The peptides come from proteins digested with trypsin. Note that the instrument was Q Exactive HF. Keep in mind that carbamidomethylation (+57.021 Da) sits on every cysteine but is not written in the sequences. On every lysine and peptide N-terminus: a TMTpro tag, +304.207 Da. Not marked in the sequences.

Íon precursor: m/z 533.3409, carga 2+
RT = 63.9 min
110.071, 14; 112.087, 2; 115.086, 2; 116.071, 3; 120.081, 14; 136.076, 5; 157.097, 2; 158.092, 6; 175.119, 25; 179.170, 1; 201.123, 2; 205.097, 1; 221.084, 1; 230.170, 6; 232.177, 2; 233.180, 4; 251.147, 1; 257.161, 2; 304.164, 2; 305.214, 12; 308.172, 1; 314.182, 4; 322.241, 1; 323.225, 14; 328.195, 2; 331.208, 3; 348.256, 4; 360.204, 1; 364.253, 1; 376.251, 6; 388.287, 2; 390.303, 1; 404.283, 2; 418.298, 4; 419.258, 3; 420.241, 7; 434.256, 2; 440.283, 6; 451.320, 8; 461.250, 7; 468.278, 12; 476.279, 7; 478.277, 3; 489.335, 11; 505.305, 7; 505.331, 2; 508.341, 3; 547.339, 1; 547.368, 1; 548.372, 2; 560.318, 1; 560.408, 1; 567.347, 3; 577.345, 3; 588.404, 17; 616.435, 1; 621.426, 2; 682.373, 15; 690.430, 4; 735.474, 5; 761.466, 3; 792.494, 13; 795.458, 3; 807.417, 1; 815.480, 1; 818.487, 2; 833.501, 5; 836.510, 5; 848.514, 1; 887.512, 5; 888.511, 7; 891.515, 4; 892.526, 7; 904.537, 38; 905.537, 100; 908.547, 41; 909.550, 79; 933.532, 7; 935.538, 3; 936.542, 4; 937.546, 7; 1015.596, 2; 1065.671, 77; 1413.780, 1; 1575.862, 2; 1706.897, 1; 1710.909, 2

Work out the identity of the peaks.
175.119 = y1, 331.208 = y3, 478.277 = y4, 577.345 = y5, 690.430 = y6, 376.251 = b1, 489.335 = b2, 588.404 = b3, 735.474 = b4, 792.494 = b5, 158.092 = y1-17, 257.161 = y2-17, 314.182 = y3-17, 461.250 = y4-17, 560.318 = y5-17, 348.256 = a1, 560.408 = a3, 1065.671 = parent, 112.087 = Imm-R-17, 120.081 = Imm-F, 305.214 = whole tag

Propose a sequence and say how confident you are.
{"ALVFGVR": "99%"}

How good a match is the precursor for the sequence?
The calculated m/z comes out at 533.3406, for an error of +0.5 ppm.

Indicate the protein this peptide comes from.
Mitochondrial poly(A) polymerase (Mtpap, D3ZPN5), residues 373 to 379.

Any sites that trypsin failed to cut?
No missed cleavages.